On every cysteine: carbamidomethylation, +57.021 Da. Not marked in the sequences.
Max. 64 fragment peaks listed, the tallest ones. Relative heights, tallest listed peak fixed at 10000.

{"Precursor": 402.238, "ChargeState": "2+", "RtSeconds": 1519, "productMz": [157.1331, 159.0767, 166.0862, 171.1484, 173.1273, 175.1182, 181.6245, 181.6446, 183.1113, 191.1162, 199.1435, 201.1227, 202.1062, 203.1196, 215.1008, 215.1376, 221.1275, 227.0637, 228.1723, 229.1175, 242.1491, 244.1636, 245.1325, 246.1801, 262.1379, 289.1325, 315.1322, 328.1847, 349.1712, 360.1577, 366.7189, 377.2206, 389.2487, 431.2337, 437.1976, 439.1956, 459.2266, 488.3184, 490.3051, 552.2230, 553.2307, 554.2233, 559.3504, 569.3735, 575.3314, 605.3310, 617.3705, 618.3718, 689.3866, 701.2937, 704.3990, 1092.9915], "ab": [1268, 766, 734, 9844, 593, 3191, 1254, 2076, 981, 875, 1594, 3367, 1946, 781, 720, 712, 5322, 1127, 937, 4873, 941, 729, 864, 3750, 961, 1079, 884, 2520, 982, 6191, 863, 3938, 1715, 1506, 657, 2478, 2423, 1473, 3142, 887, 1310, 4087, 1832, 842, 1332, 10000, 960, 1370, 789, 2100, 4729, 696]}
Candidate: VVDIMVK (confidence 95%)
Modified residues: none | Molecular formula: C36H66N8O10S | Calculated mass: 802.4623 Da | Explained intensity: 44% | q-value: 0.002 | Precursor neutral mass: 802.461 Da | Order not shown by the fragments: V6-K7
Marked peaks:
* 605.3310 = y5
* 171.1484 = a2
* 360.1577 = int DIM
* 704.3990 = y6
* 377.2206 = y3
* 246.1801 = y2
* 490.3051 = y4
* 328.1847 = int VDI
* 459.2266 = int VDIM
* 199.1435 = b2
* 228.1723 = y2-H2O

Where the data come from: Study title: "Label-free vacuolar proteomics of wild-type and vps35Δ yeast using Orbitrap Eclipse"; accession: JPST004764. Biological source: Saccharomyces cerevisiae. enzyme=trypsin. MS instrument: Orbitrap Eclipse | fragmentation: HCD.